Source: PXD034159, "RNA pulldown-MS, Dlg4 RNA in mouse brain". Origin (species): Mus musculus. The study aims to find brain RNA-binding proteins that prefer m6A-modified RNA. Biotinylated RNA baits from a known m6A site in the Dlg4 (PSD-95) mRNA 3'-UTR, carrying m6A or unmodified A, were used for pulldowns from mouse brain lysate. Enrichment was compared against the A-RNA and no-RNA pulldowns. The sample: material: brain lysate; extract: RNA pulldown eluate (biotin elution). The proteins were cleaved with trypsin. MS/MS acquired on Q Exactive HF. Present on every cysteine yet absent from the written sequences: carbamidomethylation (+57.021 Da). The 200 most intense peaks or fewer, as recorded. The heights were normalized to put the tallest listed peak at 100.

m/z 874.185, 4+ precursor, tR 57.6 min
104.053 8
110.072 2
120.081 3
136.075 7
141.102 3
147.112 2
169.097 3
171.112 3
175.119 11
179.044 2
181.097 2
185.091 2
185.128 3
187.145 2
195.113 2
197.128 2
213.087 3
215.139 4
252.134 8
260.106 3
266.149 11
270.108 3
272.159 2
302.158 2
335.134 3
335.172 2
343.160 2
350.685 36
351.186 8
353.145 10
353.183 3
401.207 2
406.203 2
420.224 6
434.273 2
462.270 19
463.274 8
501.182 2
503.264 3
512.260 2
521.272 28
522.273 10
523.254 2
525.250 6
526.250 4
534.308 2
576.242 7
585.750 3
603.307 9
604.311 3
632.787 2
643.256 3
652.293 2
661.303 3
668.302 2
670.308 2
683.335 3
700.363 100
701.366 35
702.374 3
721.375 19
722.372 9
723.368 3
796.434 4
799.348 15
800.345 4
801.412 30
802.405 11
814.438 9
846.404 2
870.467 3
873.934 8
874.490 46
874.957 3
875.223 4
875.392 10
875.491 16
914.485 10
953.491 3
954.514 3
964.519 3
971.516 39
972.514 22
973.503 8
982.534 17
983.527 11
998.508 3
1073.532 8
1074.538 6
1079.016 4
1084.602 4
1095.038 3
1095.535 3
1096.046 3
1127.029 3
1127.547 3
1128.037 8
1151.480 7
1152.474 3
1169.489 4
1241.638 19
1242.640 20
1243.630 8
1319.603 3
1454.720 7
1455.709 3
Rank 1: GAMPPAPVPPGTPAPPGPATM(+15.99)MPDGTLGLTPPTTER (low); else GAMPPAPVPPGTPAPPGPATMM(+15.99)PDGTLGLTPPTTER (low)
Source protein: Non-POU domain-containing octamer-binding protein (Nono, Q99K48) | Position in protein: 401-436
Peaks accounted for under the best match: Imm-M at 104.053; int. PA-CO at 141.102; int. PA at 169.097; int. LG at 171.112; y1 at 175.119; int. PD-CO at 185.091; int. TL-CO at 187.145; int. PP at 195.113; int. PV at 197.128; int. PD at 213.087; int. TL at 215.139; int. PPG at 252.134; b3 at 260.106; int. PPA at 266.149; int. PDG at 270.108; int. GTL at 272.159; y5++ at 302.158; y6++ at 350.685; y6++ isotope at 351.186; int. PPGT at 353.183; y7++ at 401.207; int. PAPPG at 420.224; int. PPAPV at 462.270; int. PPAPV isotope at 463.274; int. PPGTPA at 521.272; int. PPGTPA isotope at 522.273; b6 at 525.250; int. PPTTE at 526.250; y5 at 603.307; y5 isotope at 604.311; y6-NH3 at 683.335; y6 at 700.363; y6 isotope at 701.366; y6 2nd isotope at 702.374; b8 at 721.375; b8 isotope at 722.372; y7 at 801.412; y8 at 914.485; y9-H2O at 953.491; y9 at 971.516; y9 isotope at 972.514; b12 at 1073.532; b12 isotope at 1074.538; y10 at 1084.602; y22++ at 1127.029; b14 at 1241.638; b14 isotope at 1242.640; y14 at 1454.720